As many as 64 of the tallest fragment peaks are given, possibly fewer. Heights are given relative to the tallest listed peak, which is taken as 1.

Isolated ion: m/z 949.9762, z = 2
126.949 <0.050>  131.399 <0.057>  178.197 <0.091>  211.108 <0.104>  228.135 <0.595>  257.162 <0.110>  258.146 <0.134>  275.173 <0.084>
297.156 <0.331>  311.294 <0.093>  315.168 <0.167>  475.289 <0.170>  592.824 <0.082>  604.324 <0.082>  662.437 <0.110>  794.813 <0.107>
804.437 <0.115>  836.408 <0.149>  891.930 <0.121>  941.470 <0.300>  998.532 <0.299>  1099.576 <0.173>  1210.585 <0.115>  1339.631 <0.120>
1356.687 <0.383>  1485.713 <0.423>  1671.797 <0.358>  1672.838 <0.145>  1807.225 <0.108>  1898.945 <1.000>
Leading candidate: VQSVEEQTGHSIESLQK (high, 99%)
Formula: C79H131N23O31 | Matched intensity: 86% | Cleavages seen: 10 of 16 | Order not fixed by the main ion series: V1-Q2, E6-Q7, G9-H10, S11-I12, S14-L15, Q16-K17
Ions assigned:
ion	m/z
b2-NH3	211.11
b2	228.14
y2-H2O	257.16
y2-NH3	258.15
y2	275.17
b3-H2O	297.16
b3	315.17
y4	475.29
y5	604.32
y7	804.44
y15^2+	836.41
y16-NH3^2+	891.93
p-NH3^2+	941.47
y9	998.53
y10	1099.58
y11-NH3	1210.59
y12-NH3	1339.63
y12	1356.69
y13	1485.71
y15	1671.80
p	1898.95

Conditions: The study covers Spodoptera frugiperda and Trichoplusia ni. The digestion used trypsin. Where isotope peaks gave a fragment's charge, it was converted to its singly charged m/z.